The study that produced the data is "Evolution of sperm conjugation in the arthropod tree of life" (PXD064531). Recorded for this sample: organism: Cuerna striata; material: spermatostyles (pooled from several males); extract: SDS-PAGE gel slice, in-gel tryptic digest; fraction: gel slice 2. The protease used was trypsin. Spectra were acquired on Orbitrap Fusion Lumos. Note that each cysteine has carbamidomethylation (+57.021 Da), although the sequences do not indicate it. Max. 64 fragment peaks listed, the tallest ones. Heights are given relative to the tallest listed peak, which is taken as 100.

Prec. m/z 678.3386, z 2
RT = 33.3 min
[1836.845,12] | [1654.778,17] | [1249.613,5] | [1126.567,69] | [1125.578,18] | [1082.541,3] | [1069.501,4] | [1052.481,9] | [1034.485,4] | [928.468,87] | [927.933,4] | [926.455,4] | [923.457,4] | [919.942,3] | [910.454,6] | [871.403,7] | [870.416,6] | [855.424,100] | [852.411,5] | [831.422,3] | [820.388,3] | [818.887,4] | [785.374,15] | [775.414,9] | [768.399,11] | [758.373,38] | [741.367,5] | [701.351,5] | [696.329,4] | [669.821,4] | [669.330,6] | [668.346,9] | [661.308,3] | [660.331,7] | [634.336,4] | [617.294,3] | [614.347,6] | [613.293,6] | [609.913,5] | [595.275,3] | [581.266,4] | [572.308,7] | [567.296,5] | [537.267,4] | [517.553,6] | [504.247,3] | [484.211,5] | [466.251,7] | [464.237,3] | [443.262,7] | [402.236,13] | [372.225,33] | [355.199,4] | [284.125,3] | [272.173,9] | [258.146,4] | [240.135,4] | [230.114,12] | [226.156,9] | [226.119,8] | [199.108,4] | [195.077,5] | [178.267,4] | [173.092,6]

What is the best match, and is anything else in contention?
TQPTPYTTPGHR
Assignment confidence: very strong

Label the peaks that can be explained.
y4 at 466.251; y5 at 567.296; y6 at 668.346; y7 at 831.422; y8 at 928.468; y10 at 1126.567; b2 at 230.114; y8-H2O at 910.454; precursor-H2O²⁺ at 669.330; precursor-NH3²⁺ at 669.821; PYTTPG internal at 617.294

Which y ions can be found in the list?
y4, y5, y6, y7, y8 and y10.

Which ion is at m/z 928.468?
For m/z 928.468, the assignment is y8: the last 8 residues (PYTTPGHR), charge 1+.

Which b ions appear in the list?
b2.